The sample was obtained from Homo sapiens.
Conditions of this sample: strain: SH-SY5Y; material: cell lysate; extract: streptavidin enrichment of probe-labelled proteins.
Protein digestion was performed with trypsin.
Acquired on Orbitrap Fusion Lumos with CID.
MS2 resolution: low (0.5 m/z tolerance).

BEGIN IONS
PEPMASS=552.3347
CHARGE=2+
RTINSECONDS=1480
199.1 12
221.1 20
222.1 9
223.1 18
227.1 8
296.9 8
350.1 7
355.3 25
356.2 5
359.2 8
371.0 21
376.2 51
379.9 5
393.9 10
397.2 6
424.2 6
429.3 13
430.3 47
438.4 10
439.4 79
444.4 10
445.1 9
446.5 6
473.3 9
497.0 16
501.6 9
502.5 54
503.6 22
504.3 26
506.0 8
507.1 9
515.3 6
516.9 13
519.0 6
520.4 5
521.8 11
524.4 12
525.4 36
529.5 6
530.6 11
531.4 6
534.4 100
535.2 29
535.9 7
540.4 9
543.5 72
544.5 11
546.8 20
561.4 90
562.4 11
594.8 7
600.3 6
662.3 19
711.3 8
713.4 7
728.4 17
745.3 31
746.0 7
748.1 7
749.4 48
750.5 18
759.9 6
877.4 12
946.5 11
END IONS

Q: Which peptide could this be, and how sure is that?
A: LLQSTGQK[+229.1629], 99%

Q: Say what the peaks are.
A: 199.1 -> a2 | 227.1 -> b2 | 355.3 -> b3 | 356.2 -> b3 isotope | 359.2 -> y1-NH3 | 376.2 -> y1 | 424.2 -> b4-H2O | 439.4 -> y6++ | 504.3 -> y2 | 515.3 -> a5 | 543.5 -> precursor-H2O++ | 561.4 -> y3 | 562.4 -> y3 isotope | 600.3 -> b6 | 662.3 -> y4 | 711.3 -> b7-NH3 | 728.4 -> b7 | 749.4 -> y5 | 750.5 -> y5 isotope | 877.4 -> y6

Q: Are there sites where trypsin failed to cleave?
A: No missed cleavages.

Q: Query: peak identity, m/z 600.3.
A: m/z 600.3: b6, the first 6 residues (LLQSTG), charge 1+.

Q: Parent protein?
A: Cytochrome P450 7B1 (CYP7B1, O75881), residues 325 to 332.